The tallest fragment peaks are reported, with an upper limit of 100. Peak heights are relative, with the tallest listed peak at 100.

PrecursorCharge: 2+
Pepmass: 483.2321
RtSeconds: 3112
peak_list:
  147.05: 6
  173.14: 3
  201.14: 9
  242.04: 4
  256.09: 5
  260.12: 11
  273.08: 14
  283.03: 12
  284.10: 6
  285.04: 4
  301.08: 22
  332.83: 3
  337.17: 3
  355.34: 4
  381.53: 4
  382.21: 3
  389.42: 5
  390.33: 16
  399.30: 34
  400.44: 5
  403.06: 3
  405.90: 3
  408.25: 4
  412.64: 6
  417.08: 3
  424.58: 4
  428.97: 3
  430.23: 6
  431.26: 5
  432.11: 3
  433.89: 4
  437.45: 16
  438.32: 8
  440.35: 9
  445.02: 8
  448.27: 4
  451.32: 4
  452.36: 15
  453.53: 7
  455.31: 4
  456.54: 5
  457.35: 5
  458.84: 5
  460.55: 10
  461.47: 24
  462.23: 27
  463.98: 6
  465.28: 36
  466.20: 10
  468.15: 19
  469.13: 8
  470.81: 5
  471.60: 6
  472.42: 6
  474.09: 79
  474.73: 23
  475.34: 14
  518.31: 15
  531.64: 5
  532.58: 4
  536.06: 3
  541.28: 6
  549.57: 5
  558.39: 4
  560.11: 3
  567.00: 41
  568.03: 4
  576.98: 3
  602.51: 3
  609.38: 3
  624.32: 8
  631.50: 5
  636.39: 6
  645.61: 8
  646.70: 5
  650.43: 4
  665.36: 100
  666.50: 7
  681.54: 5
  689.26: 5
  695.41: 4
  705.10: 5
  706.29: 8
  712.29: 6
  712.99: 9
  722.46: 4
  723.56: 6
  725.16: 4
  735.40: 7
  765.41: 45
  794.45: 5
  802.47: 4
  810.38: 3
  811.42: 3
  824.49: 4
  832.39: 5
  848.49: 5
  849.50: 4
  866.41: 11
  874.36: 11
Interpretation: [Carbamidomethyl]-NEFEEIK 0.40; else NE[Carbamidomethyl]FEEIK 0.10; else another sequence or form 0.50
Same sequence; the site is what is uncertain.
Peak annotations (top candidate):
147.05,y1
260.12,y2
273.08,a2
283.03,b2-H2O
301.08,b2
430.23,b3-H2O
448.27,b3
474.09,p-H2O^2
518.31,y4
665.36,y5
666.50,y5 isotope
689.26,b5-NH3
706.29,b5
794.45,y6

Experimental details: The sample was taken from Bacillus subtilis subsp. subtilis str. 168. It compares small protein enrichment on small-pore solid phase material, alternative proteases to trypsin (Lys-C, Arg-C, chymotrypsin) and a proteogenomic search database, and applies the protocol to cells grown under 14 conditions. Enzyme used for proteolysis: trypsin. Fragment ions were generated by CID. Expect fragment mass errors of up to 0.5 m/z.